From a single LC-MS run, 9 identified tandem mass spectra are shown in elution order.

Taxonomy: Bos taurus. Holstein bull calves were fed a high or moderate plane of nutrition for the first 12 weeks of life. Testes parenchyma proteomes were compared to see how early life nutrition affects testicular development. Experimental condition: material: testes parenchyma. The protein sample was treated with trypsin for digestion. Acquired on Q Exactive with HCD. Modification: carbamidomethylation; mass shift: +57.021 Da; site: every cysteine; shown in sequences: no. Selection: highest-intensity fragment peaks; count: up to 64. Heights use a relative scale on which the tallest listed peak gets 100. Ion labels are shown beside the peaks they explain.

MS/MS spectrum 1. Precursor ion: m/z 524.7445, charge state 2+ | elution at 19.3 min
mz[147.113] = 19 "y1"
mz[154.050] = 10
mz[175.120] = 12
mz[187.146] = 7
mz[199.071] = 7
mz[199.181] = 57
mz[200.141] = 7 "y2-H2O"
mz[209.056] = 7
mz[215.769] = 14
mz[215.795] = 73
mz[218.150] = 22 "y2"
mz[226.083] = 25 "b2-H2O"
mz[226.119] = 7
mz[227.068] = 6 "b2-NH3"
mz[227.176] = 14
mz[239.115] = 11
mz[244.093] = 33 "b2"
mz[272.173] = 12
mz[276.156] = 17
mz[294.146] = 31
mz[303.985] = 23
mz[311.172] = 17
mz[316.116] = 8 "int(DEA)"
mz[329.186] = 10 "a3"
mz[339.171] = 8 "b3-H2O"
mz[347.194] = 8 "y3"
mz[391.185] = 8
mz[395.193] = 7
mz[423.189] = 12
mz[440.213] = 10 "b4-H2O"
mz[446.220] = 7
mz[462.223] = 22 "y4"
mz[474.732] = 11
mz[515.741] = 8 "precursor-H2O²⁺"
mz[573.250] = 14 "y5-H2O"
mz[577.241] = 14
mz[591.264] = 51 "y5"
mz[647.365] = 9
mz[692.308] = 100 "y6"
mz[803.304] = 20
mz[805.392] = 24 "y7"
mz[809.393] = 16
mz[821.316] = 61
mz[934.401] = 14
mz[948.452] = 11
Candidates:
1. ENITEDEAK | 99%

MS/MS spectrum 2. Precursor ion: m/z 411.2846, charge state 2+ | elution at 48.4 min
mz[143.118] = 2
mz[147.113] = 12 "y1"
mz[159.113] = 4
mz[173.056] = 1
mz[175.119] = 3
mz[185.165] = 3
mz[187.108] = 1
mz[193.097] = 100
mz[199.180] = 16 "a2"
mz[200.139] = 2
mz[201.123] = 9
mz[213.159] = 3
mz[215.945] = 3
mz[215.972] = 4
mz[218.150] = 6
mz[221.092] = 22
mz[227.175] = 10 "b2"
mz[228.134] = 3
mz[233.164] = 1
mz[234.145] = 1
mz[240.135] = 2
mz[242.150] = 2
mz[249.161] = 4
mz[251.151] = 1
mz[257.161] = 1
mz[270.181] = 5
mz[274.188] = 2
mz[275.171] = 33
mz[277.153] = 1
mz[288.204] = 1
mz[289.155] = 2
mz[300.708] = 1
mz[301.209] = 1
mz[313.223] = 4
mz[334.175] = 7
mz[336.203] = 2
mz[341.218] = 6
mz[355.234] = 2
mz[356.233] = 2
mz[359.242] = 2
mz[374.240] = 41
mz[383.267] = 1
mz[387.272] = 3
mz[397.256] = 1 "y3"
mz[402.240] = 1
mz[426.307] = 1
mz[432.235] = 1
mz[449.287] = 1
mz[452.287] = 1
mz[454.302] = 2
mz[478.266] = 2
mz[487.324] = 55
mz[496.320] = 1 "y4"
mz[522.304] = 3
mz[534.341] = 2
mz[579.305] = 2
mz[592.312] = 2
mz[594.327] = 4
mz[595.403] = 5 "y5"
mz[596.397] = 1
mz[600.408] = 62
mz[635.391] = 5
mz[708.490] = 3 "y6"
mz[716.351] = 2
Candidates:
1. ILVVHLK | 90%
Probable co-eluting peptide: GYILVGAK, 2+, precursor 410.75. Ions: y2 = 218.150 | b2 = 221.092 | y3 = 275.171 | b3 = 334.175 | y4 = 374.240 | y5 = 487.324 | y6 = 600.408

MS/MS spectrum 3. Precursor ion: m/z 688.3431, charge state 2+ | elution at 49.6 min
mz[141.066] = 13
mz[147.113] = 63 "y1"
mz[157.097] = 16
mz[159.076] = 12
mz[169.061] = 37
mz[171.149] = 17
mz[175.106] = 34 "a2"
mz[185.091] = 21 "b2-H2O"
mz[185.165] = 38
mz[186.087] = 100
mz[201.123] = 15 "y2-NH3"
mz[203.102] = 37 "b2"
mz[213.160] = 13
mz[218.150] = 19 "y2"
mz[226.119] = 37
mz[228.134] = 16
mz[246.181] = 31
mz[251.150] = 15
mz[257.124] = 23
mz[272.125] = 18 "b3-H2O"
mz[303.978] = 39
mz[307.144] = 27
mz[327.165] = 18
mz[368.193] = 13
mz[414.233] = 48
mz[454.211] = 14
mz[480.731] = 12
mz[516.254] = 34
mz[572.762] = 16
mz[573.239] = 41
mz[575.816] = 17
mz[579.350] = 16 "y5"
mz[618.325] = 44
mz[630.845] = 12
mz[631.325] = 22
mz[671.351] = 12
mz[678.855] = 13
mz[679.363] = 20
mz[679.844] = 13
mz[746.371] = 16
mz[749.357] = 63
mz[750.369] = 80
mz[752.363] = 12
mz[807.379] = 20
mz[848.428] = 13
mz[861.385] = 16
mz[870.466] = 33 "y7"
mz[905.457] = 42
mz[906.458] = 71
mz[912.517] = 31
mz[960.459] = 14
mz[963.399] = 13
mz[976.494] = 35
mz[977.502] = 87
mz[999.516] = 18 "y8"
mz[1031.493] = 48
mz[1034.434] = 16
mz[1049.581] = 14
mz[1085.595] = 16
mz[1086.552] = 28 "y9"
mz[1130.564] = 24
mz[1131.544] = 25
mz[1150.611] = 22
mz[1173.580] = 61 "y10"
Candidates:
1. TTSSEYQTFIAK | 99%

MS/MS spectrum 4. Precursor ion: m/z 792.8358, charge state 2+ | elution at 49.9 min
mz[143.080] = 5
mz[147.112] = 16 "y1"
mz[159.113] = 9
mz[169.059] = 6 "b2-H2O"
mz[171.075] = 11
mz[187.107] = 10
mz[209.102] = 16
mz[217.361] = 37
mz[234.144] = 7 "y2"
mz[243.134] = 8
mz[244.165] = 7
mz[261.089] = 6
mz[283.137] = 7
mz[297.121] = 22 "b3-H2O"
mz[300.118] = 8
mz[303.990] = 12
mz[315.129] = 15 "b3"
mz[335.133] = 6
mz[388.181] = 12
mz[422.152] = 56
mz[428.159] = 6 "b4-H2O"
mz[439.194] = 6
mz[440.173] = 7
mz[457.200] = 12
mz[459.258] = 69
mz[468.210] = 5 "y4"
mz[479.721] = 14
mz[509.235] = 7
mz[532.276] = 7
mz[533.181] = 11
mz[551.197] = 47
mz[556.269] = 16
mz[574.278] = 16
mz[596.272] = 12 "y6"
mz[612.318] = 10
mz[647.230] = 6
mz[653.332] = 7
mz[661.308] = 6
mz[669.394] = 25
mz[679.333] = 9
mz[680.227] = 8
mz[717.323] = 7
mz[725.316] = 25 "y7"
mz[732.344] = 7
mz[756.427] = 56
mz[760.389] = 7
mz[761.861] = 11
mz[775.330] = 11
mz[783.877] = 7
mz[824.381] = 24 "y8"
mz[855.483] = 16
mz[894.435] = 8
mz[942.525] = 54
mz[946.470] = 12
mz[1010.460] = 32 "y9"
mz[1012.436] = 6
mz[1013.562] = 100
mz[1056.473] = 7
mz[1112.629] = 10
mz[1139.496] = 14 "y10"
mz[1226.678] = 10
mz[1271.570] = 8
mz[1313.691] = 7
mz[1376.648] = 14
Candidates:
1. EGQMEWVEGAM(ox)SSK | 99%

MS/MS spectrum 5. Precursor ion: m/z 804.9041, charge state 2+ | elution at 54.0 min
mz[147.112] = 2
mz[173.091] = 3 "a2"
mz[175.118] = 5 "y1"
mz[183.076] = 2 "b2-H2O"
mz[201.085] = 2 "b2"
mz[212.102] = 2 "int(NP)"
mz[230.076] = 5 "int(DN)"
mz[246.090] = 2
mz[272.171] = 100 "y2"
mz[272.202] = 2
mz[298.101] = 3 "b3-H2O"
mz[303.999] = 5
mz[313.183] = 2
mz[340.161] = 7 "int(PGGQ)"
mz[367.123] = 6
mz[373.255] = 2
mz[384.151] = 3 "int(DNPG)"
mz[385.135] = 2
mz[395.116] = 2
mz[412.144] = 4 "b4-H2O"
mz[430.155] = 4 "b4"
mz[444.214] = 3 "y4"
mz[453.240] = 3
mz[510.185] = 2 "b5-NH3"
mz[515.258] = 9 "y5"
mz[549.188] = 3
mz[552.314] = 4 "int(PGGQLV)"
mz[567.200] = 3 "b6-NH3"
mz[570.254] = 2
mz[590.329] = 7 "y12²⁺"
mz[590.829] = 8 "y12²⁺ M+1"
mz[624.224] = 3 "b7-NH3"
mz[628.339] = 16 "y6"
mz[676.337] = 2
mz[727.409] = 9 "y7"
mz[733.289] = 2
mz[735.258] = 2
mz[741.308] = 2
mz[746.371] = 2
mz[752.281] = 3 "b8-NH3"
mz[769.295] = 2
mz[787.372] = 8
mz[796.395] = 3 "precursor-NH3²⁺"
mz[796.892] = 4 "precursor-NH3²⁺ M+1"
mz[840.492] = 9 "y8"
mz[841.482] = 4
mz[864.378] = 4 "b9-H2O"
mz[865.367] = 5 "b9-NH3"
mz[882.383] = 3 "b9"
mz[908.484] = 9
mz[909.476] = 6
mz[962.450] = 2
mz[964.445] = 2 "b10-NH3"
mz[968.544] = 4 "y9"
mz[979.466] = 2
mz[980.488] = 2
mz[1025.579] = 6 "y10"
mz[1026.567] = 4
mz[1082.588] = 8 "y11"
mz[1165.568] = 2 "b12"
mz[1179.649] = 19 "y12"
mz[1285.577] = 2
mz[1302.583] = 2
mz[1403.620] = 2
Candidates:
1. EADNPGGQLVLAGDPR | 99%

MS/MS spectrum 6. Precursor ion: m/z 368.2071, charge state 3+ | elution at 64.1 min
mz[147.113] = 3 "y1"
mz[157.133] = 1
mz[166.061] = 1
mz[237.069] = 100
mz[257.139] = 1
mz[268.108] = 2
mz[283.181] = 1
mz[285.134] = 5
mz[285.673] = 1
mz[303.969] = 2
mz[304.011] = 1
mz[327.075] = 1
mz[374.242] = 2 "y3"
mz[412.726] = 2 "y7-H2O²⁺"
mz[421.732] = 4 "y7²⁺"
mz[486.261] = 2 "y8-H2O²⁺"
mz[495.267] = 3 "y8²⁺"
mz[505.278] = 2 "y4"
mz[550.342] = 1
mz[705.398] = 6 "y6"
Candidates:
1. LFHSLMNLK | 99%

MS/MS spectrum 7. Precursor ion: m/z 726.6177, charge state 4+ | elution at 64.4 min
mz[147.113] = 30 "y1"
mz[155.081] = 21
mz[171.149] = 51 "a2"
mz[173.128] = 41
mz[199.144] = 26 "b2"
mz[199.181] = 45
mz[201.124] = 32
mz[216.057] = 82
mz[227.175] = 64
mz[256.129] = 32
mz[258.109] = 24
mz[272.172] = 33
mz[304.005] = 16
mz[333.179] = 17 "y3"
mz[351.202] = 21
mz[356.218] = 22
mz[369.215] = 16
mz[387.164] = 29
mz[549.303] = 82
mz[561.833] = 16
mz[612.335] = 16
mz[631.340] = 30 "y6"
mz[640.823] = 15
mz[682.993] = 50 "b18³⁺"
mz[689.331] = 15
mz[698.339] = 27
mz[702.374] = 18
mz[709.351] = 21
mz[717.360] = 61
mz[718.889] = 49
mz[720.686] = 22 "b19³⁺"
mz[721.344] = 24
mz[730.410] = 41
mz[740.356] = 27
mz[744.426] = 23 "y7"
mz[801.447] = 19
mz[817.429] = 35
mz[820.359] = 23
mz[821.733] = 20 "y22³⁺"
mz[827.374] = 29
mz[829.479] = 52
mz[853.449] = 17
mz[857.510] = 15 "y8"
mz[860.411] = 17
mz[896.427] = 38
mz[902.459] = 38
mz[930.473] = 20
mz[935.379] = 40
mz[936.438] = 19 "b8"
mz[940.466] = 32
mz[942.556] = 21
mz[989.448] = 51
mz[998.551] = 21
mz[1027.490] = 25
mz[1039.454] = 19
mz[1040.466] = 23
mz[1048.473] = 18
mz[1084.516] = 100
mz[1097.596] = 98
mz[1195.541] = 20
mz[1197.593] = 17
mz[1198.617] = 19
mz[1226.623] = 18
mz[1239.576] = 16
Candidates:
1. VVEINHEDLGHDHVSHLDILAVQEGK | 90%
Probable co-eluting peptide: LLEPAQVQQLADK, 2+, precursor 726.91. Ions: b2 = 227.175 | b3 = 356.218 | y6 = 702.374 | y7 = 801.447 | y10 = 1097.596

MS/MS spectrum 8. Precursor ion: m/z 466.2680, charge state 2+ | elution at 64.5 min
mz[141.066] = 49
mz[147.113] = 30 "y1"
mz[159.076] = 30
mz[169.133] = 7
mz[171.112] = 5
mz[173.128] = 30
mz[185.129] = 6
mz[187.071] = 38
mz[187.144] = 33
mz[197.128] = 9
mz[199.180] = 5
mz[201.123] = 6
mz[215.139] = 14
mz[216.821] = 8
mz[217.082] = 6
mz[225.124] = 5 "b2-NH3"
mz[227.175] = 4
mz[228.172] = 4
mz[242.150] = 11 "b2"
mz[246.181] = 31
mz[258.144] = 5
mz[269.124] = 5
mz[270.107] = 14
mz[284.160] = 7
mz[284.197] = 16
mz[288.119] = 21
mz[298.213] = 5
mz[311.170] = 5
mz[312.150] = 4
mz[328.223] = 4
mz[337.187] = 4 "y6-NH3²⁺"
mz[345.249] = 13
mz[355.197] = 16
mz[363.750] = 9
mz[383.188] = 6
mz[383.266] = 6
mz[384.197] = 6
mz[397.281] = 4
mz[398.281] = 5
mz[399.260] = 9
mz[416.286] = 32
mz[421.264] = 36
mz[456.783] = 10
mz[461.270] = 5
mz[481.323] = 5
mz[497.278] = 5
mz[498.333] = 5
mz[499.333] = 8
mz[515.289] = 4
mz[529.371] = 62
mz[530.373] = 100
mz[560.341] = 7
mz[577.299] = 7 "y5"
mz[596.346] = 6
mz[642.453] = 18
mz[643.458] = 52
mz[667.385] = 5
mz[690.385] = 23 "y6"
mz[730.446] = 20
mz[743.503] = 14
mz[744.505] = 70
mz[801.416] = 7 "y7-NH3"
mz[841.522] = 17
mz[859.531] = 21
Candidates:
1. LQLGEMIK | 90%
Probable co-eluting peptide: ADTLLAVVK, 2+, precursor 465.29. Ions: b2 = 187.071 | y2 = 246.181 | b3 = 288.119 | y3 = 345.249 | y4 = 416.286 | y5 = 529.371 | y6 = 642.453 | y7 = 743.503

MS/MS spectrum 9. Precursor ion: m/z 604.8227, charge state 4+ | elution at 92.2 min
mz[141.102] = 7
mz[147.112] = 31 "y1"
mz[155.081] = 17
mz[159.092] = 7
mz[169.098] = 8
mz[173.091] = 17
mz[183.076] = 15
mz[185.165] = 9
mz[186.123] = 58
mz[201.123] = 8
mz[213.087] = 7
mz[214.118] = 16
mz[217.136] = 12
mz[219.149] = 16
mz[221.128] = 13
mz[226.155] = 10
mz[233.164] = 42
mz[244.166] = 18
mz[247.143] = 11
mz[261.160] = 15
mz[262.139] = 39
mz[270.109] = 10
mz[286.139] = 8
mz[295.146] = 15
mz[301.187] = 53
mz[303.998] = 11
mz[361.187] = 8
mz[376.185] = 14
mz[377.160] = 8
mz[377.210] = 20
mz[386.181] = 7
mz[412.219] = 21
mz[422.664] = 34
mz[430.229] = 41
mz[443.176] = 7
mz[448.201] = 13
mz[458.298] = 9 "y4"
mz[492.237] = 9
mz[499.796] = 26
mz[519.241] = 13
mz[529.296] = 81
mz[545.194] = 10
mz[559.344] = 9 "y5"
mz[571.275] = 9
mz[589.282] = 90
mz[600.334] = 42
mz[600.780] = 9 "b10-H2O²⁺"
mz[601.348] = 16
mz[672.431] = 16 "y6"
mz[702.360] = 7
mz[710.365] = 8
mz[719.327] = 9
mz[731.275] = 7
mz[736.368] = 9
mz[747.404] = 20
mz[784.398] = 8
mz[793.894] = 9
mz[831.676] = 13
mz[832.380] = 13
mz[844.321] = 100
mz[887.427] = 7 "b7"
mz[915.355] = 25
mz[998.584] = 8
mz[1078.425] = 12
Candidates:
1. CIHLHPEPFSIENGLLTPTLK | 90%